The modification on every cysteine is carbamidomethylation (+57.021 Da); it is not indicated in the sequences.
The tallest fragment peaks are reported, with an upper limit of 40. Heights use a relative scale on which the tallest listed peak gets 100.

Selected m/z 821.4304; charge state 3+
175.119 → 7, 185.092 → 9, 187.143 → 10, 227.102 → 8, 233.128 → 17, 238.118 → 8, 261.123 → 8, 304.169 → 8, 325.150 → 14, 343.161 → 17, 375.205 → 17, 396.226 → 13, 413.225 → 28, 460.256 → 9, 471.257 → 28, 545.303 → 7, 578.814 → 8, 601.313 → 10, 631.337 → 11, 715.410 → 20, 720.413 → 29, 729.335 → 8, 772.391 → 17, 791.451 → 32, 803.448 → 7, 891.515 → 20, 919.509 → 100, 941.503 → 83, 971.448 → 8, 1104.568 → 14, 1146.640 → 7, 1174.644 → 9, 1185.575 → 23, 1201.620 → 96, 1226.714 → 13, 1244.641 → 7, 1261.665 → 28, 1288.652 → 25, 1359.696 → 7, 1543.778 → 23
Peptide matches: {"RQQPPLAQPSASPYPEAVELQR": 0.99}
Elemental formula: C108H172N32O34
Theoretical neutral mass: 2461.2714 Da
Mass error: -0.8 ppm
Explained intensity: 85%
Cleavages seen: 13 of 21
From protein: ATP-dependent RNA helicase DHX33 (DHX33, Q9H6R0)
Protein positions: 50-71
Organism: Homo sapiens
What each peak is: 175.119 -> y1 | 185.092 -> int. PS | 227.102 -> int. PE | 233.128 -> int. PY-CO | 261.123 -> int. PY | 304.169 -> b5++ | 343.161 -> int. PSAS | 396.226 -> b7++ | 413.225 -> b3 | 460.256 -> b8++ | 471.257 -> y8++ | 545.303 -> y4 | 578.814 -> b11-H2O++ | 601.313 -> y10++ | 631.337 -> b12++ | 715.410 -> y6 | 720.413 -> b6 | 772.391 -> y14++ | 791.451 -> b7 | 891.515 -> a8 | 919.509 -> b8 | 941.503 -> y8 | 1104.568 -> y9 | 1201.620 -> y10 | 1244.641 -> b12-NH3 | 1261.665 -> b12 | 1288.652 -> y11 | 1359.696 -> y12 | 1543.778 -> y14

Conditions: The biological source of the sample is Homo sapiens. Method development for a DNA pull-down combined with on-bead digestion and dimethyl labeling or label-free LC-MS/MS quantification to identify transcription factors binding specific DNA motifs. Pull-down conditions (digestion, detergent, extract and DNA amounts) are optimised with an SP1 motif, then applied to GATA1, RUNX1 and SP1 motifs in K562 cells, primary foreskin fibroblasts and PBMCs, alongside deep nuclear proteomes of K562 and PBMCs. Experimental condition: method: label-free. Protein digestion was performed with trypsin. Precursor fragmentation: HCD.